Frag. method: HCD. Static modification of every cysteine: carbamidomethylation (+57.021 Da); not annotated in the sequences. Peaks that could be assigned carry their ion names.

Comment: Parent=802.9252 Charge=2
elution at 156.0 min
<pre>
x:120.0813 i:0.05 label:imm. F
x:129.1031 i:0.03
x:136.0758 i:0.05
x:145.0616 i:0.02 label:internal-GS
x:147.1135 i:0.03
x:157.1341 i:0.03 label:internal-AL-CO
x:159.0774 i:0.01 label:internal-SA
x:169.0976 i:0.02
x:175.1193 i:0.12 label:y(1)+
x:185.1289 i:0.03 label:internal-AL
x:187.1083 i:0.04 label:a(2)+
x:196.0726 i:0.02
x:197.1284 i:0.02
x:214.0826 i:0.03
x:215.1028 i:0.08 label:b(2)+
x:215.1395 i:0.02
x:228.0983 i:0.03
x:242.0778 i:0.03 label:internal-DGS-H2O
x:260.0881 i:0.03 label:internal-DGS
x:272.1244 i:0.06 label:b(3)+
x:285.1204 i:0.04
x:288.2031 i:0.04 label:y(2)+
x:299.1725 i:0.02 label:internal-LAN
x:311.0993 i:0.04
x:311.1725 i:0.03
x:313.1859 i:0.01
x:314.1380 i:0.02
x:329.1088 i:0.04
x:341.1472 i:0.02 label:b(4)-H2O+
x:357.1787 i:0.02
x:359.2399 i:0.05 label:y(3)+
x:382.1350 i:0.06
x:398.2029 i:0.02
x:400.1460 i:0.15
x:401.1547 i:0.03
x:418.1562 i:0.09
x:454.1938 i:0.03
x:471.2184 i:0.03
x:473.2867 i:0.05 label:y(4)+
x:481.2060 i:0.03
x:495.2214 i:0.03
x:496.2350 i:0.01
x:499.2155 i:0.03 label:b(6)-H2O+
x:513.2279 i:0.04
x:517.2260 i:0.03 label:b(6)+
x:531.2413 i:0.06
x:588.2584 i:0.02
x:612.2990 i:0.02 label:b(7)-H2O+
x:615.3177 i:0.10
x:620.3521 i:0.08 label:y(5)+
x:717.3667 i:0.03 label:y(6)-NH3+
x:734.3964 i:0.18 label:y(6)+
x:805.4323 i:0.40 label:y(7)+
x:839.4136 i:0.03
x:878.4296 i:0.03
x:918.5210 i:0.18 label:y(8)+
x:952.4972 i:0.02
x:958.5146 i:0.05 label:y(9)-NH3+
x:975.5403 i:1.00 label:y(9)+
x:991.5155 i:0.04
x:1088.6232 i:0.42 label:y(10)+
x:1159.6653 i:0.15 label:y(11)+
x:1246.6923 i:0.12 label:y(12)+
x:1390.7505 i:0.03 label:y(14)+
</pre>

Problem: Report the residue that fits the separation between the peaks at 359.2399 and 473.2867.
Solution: Measured gap 114.0468 versus residue mass 114.0429: a match to asparagine (N).

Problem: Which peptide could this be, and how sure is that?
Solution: VDGSSALGLANFNAIR [near certain, 99%]

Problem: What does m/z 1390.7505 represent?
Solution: Ion y(14)+ is the peak at m/z 1390.7505: the last 14 residues (GSSALGLANFNAIR), charge 1+.